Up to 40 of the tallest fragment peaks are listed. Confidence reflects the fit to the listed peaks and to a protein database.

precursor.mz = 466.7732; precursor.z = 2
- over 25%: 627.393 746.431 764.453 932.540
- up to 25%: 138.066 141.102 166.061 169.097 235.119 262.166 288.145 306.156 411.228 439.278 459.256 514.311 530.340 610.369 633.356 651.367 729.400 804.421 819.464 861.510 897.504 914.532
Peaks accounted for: 530.340: y5, 627.393: y6 +P, 764.453: y7 +H, 861.510: y8 +P, 169.097: b2 +AP, 306.156: b3 +H, 610.369: y6-NH3, 288.145: b3-H2O, 141.102: a2, 932.540: p, 235.119: internal PH, 439.278: internal PGKR
Suggested sequence: APHPGKRGL
Assignment confidence: 99%
Other possibilities: none
Mods: none
Formula: C41H69N15O10
Monoisotopic mass: 931.5352 Da
Precursor mass error: -3.6 ppm
Explained intensity: 83%
Cleavages seen: 4 of 8
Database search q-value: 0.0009
Protein match: CLOCK-interacting pacemaker (CIPC, Q9C0C6)
Protein's organism: Homo sapiens

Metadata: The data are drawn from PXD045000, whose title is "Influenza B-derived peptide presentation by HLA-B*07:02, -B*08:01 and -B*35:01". The sample was obtained from Homo sapiens. No digest: the peptides were measured without adding a protease. The mass spectrometer used for acquisition was Q Exactive.